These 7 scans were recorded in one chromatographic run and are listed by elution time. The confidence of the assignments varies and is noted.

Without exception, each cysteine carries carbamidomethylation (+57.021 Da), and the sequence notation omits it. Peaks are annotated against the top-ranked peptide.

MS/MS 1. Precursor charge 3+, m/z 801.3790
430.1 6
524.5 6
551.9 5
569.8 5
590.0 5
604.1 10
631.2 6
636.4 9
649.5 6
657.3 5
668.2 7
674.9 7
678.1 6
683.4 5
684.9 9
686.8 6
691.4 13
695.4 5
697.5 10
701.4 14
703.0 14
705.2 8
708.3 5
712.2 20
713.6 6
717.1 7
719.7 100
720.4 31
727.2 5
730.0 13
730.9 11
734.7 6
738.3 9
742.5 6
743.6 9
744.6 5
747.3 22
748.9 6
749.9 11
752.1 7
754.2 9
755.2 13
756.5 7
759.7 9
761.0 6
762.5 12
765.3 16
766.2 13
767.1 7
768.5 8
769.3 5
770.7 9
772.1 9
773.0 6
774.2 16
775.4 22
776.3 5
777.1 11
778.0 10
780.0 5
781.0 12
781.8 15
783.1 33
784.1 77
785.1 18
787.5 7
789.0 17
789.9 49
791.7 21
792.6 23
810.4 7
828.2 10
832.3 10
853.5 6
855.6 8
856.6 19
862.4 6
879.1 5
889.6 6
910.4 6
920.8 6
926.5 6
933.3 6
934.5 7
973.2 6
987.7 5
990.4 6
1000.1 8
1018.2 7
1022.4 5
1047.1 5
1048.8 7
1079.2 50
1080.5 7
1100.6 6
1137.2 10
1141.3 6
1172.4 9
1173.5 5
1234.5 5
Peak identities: y(16)^2+ 784.1; b(8) 747.3; y(7) 691.4; y(8) 762.5; y(17)^2+ 828.2
Putative peptide: SGSELDGTSPFGYGLGNAASDVTAK picked at isotope +1
Certainty: low, 40%
Close rivals: nothing close

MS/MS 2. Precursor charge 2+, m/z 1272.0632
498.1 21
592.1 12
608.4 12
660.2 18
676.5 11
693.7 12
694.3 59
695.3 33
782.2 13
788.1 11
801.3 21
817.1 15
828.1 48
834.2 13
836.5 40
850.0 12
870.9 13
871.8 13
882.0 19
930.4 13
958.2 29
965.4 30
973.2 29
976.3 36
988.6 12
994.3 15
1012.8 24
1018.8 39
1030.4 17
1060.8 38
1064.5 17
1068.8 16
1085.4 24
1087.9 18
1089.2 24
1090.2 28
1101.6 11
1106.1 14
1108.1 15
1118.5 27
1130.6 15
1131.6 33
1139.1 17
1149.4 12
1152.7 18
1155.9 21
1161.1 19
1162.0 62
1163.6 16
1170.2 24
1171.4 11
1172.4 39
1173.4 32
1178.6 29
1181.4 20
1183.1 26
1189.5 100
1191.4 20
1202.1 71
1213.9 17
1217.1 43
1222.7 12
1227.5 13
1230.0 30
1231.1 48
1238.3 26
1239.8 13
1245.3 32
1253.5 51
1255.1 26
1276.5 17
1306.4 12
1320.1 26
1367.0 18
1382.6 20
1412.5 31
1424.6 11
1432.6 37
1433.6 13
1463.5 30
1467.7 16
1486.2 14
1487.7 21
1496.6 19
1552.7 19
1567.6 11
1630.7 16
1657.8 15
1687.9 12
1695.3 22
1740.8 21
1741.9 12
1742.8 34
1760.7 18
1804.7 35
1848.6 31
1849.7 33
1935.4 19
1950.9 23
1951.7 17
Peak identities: y(5) 694.3; y(7) 836.5; y(17)^2+ 976.3; b(17) isotope 1849.7; y(5) isotope 695.3; b(17) 1848.6; y(8) 965.4; b(10) 1118.5; y(17) 1950.9; y(3) 498.1; b(16)-NH3 1760.7; b(9)-NH3 1030.4; b(5) 592.1; y(12) 1424.6
Putative peptide: VTFDEPNPFASENEEAAPVCYR picked at isotope +1
Certainty: low, 40%
Close rivals: VTFDEPNPFASEN[Deamidated]EEAAPVCYR (very low, 35%)
The 1 Da shift has two readings: isotope or deamidation.

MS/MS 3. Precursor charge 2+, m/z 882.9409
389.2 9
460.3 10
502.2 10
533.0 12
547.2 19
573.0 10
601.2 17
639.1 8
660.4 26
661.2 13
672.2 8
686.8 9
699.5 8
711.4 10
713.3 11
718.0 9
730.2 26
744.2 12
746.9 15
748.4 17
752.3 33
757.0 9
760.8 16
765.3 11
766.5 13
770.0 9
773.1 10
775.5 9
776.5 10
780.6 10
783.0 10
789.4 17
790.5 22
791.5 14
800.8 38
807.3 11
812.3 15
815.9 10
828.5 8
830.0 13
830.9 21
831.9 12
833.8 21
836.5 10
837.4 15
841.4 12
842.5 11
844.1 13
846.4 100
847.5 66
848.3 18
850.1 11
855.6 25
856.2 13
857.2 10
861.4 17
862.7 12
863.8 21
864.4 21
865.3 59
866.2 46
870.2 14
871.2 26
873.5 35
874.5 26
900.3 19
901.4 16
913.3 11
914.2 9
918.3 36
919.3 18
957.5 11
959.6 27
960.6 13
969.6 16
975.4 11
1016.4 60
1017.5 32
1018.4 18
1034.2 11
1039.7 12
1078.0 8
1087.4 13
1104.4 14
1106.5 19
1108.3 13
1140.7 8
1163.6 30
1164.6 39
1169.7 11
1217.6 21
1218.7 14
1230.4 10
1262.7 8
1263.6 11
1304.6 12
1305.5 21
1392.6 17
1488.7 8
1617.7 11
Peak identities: y(8) 846.4; y(8) isotope 847.5; y(10) 1016.4; b(9) 918.3; p-H2O^2+ 873.5; y(10) isotope 1017.5; y(11) 1163.6; y(9) 959.6; b(7)-H2O 730.2; y(6) 660.4; b(12) 1217.6; y(5) 547.2; b(9)-H2O 900.3; b(9) isotope 919.3; b(6) 601.2; y(7) 789.4; b(7) 748.4; b(11) 1104.4; b(12) isotope 1218.7; y(6) isotope 661.2; y(9) isotope 960.6; b(13) 1304.6; b(10) 975.4; b(16) 1617.7; b(5) 502.2; y(4) 460.3; y(3) 389.2; b(15) 1488.7; y(12) 1262.7
Putative peptide: SGVEEVM[Oxidation]GLGELSALEK picked at isotope +1
Certainty: high, 99%
Close rivals: nothing close
PTMs: oxidation on M7
Matched intensity: 39%

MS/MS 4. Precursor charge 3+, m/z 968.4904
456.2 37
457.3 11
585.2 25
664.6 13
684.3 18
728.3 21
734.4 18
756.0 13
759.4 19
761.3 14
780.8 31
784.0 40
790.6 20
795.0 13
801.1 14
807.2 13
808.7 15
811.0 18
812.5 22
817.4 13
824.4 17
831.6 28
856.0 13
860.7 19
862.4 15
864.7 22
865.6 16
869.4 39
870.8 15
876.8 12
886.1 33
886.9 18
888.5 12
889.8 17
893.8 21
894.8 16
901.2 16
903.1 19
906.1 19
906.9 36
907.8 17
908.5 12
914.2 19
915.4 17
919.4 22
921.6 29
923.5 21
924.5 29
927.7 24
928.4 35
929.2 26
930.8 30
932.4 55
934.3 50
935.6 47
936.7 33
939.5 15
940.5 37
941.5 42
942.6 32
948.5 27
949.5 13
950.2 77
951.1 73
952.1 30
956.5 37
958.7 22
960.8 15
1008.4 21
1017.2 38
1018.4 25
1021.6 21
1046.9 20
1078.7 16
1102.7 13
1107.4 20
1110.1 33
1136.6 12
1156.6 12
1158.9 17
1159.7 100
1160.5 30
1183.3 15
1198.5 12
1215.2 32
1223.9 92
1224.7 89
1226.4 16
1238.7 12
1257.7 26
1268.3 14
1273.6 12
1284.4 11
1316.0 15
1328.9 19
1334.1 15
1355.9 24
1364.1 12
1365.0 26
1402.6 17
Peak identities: b(25)^2+ 1223.9; y(8) 869.4; b(21)^2+ 1017.2; y(4) 456.2; y(9) 940.5; y(5) 585.2; y(7) 812.5; y(18)^2+ 919.4; y(6) 684.3; b(28)^2+ 1364.1; y(11) 1156.6; y(4) isotope 457.3
Putative peptide: DLDAVDGGAHLDSPLGLVTDAGQVEPLAR picked at isotope +2
Certainty: high, 99%
Close rivals: nothing close
PTMs: none
Matched intensity: 14%

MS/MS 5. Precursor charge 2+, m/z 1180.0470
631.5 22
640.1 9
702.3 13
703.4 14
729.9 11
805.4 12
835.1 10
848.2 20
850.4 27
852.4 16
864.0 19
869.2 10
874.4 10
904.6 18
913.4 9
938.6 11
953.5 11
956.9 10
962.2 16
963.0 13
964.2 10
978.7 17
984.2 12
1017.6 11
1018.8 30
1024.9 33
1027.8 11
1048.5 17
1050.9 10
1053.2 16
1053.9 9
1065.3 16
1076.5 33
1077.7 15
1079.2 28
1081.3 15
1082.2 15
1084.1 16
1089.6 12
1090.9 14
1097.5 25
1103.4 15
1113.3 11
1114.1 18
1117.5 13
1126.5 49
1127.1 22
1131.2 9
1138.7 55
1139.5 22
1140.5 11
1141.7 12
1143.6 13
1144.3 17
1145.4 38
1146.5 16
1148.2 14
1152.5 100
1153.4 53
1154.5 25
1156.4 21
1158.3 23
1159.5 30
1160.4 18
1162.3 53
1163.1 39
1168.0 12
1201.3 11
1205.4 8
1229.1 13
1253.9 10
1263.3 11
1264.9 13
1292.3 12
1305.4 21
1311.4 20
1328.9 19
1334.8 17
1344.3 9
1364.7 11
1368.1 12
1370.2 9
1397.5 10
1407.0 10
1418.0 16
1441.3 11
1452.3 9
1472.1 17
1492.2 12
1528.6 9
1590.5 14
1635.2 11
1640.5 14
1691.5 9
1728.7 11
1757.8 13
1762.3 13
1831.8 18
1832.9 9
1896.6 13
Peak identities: y(7) 904.6; y(9) 1048.5; b(9) 852.4; b(18) 1640.5; y(6) 805.4; b(15) 1397.5
Putative peptide: GSADDFTTGGNMGVSGVSWPIFR picked at isotope +1
Certainty: low, 45%
Close rivals: nothing close

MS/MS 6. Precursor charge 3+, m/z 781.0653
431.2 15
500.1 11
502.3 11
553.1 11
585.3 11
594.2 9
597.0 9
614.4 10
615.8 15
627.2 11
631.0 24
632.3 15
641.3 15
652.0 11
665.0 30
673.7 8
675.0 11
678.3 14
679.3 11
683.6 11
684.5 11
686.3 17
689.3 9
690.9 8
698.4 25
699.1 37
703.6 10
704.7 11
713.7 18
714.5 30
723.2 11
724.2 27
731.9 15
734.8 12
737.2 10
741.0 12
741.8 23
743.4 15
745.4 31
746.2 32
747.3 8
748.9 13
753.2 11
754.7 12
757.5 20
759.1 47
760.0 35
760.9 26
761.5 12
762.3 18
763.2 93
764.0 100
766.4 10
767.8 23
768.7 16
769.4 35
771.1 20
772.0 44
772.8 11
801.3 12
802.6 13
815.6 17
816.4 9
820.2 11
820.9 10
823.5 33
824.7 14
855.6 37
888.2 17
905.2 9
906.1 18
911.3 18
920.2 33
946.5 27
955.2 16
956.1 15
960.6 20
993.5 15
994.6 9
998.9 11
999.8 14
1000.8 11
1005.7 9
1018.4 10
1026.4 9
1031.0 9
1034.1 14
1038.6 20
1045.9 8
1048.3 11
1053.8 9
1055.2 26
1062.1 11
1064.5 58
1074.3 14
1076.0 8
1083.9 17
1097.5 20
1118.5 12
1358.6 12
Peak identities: y(18)^2+ 1064.5; b(15)^2+ 855.6; b(16)^2+ 920.2; y(11)^2+ 665.0; y(8) 946.5; b(11)^2+ 641.3; y(3) 431.2; y(17)^2+ 999.8; y(4) 502.3
Putative peptide: NVENLDVIDRLIEDAEAQQR picked at isotope +1
Certainty: fairly high, 95%
Close rivals: nothing close
PTMs: none
Matched intensity: 13%

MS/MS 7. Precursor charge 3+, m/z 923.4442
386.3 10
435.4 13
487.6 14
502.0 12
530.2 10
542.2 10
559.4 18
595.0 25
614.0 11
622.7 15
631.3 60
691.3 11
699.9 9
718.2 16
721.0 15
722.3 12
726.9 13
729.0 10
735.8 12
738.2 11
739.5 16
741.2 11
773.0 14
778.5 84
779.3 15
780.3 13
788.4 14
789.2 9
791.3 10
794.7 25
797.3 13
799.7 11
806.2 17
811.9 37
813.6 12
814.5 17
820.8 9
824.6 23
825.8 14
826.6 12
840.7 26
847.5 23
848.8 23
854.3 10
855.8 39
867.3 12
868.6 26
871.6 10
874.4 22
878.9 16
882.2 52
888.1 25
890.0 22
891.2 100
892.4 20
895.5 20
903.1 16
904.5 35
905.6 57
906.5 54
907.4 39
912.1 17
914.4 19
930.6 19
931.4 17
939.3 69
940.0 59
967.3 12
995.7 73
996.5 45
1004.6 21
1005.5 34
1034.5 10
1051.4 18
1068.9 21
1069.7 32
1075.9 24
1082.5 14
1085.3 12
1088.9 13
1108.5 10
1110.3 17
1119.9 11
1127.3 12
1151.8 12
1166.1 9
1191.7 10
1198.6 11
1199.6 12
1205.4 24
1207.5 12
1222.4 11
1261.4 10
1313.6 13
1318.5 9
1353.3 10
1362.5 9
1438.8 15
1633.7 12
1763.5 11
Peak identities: y(7) 891.2; y(6) 778.5; b(19)^2+ 995.7; b(18)^2+ 939.3; y(5) 631.3; b(17)^2+ 882.2; b(11) 1205.4; y(20)^2+ 1075.9; y(7)-NH3 874.4; y(8) 1004.6; b(20)^2+ 1068.9; y(7) isotope 892.4; y(6) isotope 779.3; b(22)-H2O^2+ 1166.1
Putative peptide: LTICEGEDGTESSLGDVLIFPDMIR picked at isotope +1
Certainty: fairly high, 90%
Close rivals: nothing close
PTMs: only the fixed ones
Matched intensity: 28%

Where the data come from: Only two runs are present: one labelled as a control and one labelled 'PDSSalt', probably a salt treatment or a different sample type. Enzyme: trypsin. MS/MS fragmentation: CID. Expect fragment mass errors of up to 0.5 m/z.